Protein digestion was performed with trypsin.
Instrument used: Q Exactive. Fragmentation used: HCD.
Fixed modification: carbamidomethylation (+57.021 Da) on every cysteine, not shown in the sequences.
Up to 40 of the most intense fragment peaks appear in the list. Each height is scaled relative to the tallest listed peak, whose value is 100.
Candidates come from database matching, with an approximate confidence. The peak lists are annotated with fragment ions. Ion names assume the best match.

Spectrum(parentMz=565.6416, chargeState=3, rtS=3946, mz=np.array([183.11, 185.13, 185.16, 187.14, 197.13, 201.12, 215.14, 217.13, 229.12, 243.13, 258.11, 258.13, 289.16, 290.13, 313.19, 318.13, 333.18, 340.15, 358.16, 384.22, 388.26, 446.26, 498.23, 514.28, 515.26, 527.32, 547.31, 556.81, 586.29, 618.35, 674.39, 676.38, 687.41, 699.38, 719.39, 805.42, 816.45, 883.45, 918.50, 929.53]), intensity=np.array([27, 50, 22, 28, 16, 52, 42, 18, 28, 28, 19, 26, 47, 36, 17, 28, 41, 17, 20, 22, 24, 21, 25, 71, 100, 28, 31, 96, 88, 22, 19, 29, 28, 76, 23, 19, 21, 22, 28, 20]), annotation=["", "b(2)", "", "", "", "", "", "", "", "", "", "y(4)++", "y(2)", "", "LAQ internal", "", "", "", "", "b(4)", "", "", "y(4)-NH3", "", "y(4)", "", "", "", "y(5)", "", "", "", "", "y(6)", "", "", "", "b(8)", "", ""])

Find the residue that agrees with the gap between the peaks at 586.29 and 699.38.
Gap: 113.09 | Match: leucine or isoleucine (L/I) | Residue mass: 113.08

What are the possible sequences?
ALAQIEQELIAPENR
Est. probability: 99%

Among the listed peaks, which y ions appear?
y2, y4, y5 and y6.

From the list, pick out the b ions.
b2, b4 and b8.